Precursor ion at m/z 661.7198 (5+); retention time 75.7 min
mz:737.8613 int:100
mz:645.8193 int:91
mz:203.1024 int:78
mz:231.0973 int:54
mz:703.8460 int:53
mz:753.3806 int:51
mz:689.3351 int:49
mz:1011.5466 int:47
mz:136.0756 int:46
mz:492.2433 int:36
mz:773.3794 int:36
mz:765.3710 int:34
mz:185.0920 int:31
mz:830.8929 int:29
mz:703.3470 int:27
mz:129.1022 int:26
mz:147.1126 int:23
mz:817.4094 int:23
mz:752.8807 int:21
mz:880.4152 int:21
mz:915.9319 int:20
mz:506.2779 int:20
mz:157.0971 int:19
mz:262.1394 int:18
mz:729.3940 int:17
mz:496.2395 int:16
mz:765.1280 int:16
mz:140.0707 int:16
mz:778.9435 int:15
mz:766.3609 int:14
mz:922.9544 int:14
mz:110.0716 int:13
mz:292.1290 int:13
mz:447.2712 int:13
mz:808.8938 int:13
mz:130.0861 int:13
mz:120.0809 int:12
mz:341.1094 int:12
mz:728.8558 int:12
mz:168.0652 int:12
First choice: TEEGLQGHDHKEVALDAPSPDRTPEVSFDK, 0.90
Calculated mass: 3303.5644 Da | Precursor error: -0.5 ppm | Matched intensity: 62% | Backbone bonds with an ion: 11 of 29 | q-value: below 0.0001 | Source protein: Complex I intermediate-associated protein 30, mitochondrial (Ndufaf1, Q9CWX2) | Position in protein: 56-85 | Protein's organism: Mus musculus | Order not shown by the fragments: T1-E2, E3-V13, P20-V26, S27-F28
Explained peaks: 110.0716 (Imm-H), 120.0809 (Imm-F), 129.1022 (y1-H2O), 130.0861 (y1-NH3), 147.1126 (y1), 157.0971 (internal PS-CO), 185.0920 (internal PS), 203.1024 (a2), 231.0973 (b2), 262.1394 (y2), 492.2433 (y13+++), 496.2395 (y4), 645.8193 (y11++), 689.3351 (y12++), 728.8558 (y13-H2O++), 737.8613 (y13++), 766.3609 (b14++), 773.3794 (y14++), 830.8929 (y15++), 880.4152 (b16++), 915.9319 (b17++), 922.9544 (y17++)

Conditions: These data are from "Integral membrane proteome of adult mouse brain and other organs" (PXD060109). Species: Mus musculus. Recorded for this sample: genotype: wild type; material: kidney; extract: integral membrane fraction (carbonate-extracted); time: adult. Protease used: trypsin.